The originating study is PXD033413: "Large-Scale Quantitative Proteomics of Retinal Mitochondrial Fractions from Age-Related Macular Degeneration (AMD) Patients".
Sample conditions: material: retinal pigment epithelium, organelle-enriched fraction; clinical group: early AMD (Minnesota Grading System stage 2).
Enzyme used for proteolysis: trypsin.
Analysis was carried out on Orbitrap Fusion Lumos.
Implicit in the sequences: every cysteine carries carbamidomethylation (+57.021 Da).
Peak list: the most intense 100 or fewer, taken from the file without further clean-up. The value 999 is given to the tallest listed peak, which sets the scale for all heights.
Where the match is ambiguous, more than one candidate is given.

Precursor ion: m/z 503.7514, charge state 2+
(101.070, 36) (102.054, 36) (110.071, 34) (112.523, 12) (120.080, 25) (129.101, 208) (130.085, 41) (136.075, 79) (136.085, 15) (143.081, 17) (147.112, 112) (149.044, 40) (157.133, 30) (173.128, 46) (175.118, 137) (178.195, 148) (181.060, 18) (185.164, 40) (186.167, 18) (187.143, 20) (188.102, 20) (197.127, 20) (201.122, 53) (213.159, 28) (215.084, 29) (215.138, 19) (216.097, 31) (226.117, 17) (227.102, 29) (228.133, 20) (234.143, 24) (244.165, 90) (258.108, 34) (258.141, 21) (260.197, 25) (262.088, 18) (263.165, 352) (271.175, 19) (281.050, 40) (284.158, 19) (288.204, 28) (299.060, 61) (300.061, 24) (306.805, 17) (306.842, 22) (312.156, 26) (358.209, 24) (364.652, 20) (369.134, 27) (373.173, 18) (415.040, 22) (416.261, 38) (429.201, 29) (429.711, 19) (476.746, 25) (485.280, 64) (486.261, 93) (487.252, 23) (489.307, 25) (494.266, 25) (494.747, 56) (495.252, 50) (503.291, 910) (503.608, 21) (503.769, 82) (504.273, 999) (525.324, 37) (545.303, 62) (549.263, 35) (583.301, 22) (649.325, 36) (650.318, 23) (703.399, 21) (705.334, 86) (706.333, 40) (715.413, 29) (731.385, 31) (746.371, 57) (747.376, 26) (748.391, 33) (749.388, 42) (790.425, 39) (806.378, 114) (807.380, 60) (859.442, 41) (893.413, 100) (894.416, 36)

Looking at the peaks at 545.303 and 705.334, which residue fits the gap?
Gap 160.031: cysteine (C) with carbamidomethylation, residue mass 160.031.

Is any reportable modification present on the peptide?
No modification to report.

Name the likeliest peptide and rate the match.
LSTCEQLR (prob. 0.99)

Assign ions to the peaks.
y1+: 175.118
y6+: 806.378
y7+: 893.413
y5+: 705.334
y4+: 545.303
y6+ 13C: 807.380
precursor-H2O++: 494.747
b2+: 201.122
precursor-H2O++ 13C: 495.252
a2+: 173.128
y5+ 13C: 706.333
y3+: 416.261
y7+ 13C: 894.416
imm Q: 101.070
imm E: 102.054
y2+: 288.204
y2-NH3+: 271.175
b3-H2O+: 284.158